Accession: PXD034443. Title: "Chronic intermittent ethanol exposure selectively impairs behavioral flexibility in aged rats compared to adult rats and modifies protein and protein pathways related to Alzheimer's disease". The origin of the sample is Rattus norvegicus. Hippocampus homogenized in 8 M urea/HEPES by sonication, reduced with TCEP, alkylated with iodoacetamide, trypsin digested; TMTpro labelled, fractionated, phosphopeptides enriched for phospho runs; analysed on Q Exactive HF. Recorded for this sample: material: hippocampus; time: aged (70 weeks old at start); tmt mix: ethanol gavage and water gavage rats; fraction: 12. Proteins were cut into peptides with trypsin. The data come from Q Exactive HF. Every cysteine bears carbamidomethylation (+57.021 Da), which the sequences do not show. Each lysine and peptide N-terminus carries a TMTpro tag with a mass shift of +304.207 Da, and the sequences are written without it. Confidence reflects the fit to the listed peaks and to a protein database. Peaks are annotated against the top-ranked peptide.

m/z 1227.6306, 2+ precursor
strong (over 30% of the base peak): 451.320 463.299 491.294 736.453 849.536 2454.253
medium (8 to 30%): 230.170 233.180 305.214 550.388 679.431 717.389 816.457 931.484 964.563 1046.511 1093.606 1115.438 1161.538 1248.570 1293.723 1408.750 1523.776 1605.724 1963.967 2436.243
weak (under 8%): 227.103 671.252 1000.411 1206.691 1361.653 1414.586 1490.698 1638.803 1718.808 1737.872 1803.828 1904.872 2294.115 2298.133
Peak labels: 451.320 -> y1, 550.388 -> y2, 679.431 -> y3, 736.453 -> y4, 849.536 -> y5, 964.563 -> y6, 1093.606 -> y7, 1206.691 -> y8, 1293.723 -> y9, 1408.750 -> y10, 1523.776 -> y11, 1638.803 -> y12, 1737.872 -> y13, 1963.967 -> y15, 491.294 -> b1, 717.389 -> b3, 816.457 -> b4, 931.484 -> b5, 1046.511 -> b6, 1161.538 -> b7, 1248.570 -> b8, 1361.653 -> b9, 1490.698 -> b10, 1605.724 -> b11, 1718.808 -> b12, 1904.872 -> b14, 463.299 -> a1, 2454.253 -> parent, 227.103 -> int PE, 671.252 -> int PEVDDD, 305.214 -> cleaved tag
Assignment: WPEVDDDSIEDLGEVK (99%)
Theoretical neutral mass: 2453.2459 Da
Precursor mass error: +0.3 ppm
Bond coverage: 14 of 15
Measured neutral mass: 2453.247 Da
Order not shown by the fragments: P2-E3